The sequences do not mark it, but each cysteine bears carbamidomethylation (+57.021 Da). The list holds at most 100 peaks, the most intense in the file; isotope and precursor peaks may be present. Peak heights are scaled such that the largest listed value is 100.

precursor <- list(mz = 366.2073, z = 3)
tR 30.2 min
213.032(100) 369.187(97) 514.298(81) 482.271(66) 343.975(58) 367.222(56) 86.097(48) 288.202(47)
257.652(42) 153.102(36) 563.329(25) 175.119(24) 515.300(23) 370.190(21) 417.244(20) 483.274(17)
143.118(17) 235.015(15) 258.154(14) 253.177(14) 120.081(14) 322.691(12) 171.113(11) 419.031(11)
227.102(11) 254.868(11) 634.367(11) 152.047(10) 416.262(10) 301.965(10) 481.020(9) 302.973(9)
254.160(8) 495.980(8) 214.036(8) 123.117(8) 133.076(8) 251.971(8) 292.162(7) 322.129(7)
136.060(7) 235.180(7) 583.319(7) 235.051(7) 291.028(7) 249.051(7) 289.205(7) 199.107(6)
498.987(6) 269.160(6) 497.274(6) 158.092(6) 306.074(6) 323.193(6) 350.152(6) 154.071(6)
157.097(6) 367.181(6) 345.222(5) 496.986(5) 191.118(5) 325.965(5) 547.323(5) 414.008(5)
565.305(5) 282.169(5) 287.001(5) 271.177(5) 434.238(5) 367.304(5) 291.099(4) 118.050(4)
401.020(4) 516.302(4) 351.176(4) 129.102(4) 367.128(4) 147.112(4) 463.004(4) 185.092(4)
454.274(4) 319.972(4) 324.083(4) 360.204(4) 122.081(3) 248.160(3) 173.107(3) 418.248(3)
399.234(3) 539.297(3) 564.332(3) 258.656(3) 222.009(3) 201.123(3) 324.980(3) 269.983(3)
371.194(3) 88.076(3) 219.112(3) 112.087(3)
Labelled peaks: 175.119 -> y1+ +R, 288.202 -> y2+ +L, 417.244 -> y3+ +E, 514.298 -> y4+ +P, 257.652 -> y4++, 254.160 -> b2+ +RP, 369.187 -> b3+ +D, 482.271 -> b4+ +I, 583.319 -> b5+ +T, 292.162 -> b5++, 158.092 -> y1-NH3+, 271.177 -> y2-NH3+, 399.234 -> y3-H2O+, 497.274 -> y4-NH3+, 351.176 -> b3-H2O+, 565.305 -> b5-H2O+, 454.274 -> a4+, 360.204 -> precursor-H2O+++, 171.113 -> internal-TP-CO, 199.107 -> internal-TP, 227.102 -> internal-PE, 86.097 -> immonium L/I, 112.087 -> immonium R-NH3, 258.154 -> y4++ 13C, 258.656 -> y4++ 13C2, 289.205 -> y2+ 13C, 370.190 -> b3+ 13C, 371.194 -> b3+ 13C2, 418.248 -> y3+ 13C, 483.274 -> b4+ 13C, 515.300 -> y4+ 13C, 516.302 -> y4+ 13C2
Best candidate: RPDITPELR (very strong)
Mods: none
Monoisotopic mass: 1095.6037 Da
Error: -3.3 ppm
Bonds covered: 7 of 8
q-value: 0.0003
Observed mass: 1095.600 Da

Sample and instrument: Sample origin: Mus musculus. The peptides result from digestion with trypsin. Instrument = Q Exactive.